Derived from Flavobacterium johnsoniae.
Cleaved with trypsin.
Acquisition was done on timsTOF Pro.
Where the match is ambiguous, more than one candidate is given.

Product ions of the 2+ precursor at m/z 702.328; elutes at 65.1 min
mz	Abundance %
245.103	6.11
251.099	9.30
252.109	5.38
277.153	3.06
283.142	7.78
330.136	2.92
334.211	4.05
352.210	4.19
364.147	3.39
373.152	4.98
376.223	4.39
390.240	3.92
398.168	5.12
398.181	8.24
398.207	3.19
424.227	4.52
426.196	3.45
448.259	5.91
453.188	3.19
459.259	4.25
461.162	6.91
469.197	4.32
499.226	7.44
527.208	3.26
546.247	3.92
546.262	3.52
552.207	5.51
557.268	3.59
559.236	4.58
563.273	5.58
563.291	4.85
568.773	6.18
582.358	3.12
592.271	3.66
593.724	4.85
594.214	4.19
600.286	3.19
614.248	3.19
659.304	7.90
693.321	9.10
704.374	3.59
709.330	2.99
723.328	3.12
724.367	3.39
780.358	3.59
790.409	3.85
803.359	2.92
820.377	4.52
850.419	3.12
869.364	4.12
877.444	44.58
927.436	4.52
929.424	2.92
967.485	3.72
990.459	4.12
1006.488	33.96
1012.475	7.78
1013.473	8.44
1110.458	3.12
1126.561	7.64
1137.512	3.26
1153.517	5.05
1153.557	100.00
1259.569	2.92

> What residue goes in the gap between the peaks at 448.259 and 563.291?
Delta = 115.032; match: aspartate (D) (residue mass 115.027).

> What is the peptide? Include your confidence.
SYFESNLDLGMK
Match probability: 99%

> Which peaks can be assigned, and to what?
y4 (448.259); y5 (563.291); y7 (790.409); y8 (877.444); y9 (1006.488); y10 (1153.557); b2 (251.099); b3 (398.168); b4 (527.208); b5 (614.248); y5-17 (546.262); y10-17^2 (568.773); p-18^2 (693.321)

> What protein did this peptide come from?
Outer membrane receptor for ferrienterochelin and colicins (SAMN05444388_108106, A0A1M5RDD6), residues 243 to 254.

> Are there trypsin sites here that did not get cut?
Zero missed sites.

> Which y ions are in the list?
y4, y5, y7, y8, y9 and y10.

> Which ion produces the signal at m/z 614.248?
Ion b5 is the peak at m/z 614.248: the first 5 residues (SYFES), charge 1+.